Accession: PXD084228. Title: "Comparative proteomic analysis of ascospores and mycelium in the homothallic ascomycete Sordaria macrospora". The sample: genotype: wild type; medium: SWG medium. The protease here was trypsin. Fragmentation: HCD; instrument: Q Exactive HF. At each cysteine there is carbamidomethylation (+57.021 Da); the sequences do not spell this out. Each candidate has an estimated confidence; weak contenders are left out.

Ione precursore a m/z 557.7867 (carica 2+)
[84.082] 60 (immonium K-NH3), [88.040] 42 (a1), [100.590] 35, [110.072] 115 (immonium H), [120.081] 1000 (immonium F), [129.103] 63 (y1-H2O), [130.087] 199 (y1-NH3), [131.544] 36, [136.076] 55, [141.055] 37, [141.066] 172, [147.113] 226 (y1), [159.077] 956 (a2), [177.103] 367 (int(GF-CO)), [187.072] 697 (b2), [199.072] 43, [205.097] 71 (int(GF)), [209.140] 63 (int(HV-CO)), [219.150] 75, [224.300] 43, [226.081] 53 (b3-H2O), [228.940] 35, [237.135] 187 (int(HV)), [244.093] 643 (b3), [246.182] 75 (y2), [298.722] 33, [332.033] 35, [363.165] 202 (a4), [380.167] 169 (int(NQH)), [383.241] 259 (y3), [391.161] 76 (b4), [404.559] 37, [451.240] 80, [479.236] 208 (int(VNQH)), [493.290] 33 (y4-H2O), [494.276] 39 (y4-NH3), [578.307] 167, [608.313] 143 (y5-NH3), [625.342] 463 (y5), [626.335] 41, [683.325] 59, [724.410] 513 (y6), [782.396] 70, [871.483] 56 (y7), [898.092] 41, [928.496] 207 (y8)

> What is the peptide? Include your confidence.
DAGFVNQHVK (prob. 99%)

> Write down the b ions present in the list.
b2, b3 and b4.

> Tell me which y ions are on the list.
y1, y2, y3, y5, y6, y7 and y8.